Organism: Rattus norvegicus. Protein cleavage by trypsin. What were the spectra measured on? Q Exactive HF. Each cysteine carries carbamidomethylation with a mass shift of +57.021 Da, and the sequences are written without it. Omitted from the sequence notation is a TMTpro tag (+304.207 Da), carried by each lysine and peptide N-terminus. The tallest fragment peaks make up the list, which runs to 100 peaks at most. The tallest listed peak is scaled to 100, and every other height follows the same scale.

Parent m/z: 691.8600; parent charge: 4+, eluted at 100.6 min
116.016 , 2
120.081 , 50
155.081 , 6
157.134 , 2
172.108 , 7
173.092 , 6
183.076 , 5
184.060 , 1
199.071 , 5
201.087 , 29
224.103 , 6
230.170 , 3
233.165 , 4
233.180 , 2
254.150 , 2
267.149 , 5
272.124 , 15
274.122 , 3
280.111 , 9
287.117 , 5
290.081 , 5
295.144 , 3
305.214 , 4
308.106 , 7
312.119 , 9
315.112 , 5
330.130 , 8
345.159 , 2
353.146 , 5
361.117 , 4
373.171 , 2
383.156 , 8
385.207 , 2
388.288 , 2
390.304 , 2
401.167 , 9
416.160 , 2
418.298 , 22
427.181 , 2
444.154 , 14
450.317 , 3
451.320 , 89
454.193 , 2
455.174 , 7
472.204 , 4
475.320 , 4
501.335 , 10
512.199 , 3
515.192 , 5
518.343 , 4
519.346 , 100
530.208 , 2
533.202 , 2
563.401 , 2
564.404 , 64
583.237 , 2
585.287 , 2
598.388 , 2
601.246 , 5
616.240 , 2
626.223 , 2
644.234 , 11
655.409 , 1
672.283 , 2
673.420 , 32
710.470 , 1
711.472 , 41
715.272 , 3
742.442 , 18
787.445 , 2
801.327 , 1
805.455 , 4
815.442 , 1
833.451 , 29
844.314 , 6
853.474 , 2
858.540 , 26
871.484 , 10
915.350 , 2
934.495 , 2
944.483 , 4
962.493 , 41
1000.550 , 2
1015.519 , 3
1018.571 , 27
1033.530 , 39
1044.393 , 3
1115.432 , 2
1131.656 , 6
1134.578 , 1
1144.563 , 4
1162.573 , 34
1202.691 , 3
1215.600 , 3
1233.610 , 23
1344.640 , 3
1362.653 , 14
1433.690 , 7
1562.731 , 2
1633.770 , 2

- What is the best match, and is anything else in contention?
    LTPGCEAEAEAEAICFFIK, 99%

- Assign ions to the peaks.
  {"120.08": "imm F", "155.08": "internal PG", "173.09": "internal EA-28", "183.08": "internal EA-18", "201.09": "internal EA", "267.15": "internal FF-28", "272.12": "internal AEA", "274.12": "internal IC", "280.11": "internal CF-28", "290.08": "internal CE", "295.14": "internal FF", "305.21": "whole tag", "308.11": "internal CF", "312.12": "internal EAE-18", "315.11": "internal PGC", "330.13": "internal EAE", "345.16": "internal AIC", "361.12": "internal CEA", "385.21": "internal AEAI", "390.30": "a_1", "401.17": "internal EAEA", "416.16": "internal TPGC", "418.30": "b_1", "444.15": "internal PGCE", "451.32": "y_1", "455.17": "internal CFF", "501.34": "b_2-18", "515.19": "internal PGCEA", "519.35": "b_2", "564.40": "y_2", "598.39": "b_3-18", "644.23": "internal PGCEAE", "655.41": "b_4-18", "673.42": "b_4", "711.47": "y_3", "805.46": "a_5", "815.44": "b_5-18", "833.45": "b_5", "858.54": "y_4", "934.50": "a_6", "944.48": "b_6-18", "962.49": "b_6", "1015.52": "b_7-18", "1018.57": "y_5", "1033.53": "b_7", "1131.66": "y_6", "1134.58": "a_8", "1144.56": "b_8-18", "1162.57": "b_8", "1202.69": "y_7", "1215.60": "b_9-18", "1233.61": "b_9", "1344.64": "b_10-18", "1362.65": "b_10", "1433.69": "b_11", "1562.73": "b_12", "1633.77": "b_13"}

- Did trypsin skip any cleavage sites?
  None.

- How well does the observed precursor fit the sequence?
  The mass error is 0.0 ppm, as the calculated m/z is 691.8600.

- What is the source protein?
  Fatty acid synthase (Fasn, P12785), residues 2349 to 2367.